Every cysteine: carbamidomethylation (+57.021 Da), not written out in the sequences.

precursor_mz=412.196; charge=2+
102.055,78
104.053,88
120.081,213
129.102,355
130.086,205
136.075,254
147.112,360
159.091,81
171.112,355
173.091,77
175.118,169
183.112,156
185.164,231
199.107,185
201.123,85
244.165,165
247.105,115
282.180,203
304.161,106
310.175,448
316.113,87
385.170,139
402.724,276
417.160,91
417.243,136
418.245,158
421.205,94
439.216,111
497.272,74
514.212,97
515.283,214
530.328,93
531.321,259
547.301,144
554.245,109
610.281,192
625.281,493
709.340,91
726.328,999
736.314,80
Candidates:
- PTADEYK | 99%
Modifications: none | Molecular formula: C36H54N8O14 | Calculated mass: 822.3759 Da | Bond coverage: 6 of 6 | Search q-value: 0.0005 | Peptide ends: one end was not made by the enzyme
Ion assignments:
147.11,y1
310.18,y2
439.22,y3
554.25,y4
625.28,y5
726.33,y6
199.11,b2
385.17,b4
514.21,b5
129.10,y1-H2O
130.09,y1-NH3
421.21,y3-H2O
171.11,a2
173.09,int TA
316.11,int ADE
417.16,int TADE
102.06,imm. E
136.08,imm. Y

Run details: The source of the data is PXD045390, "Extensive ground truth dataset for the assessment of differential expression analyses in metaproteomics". Proteolysis was carried out with trypsin. Instrument and fragmentation method: Orbitrap Exploris 480, HCD.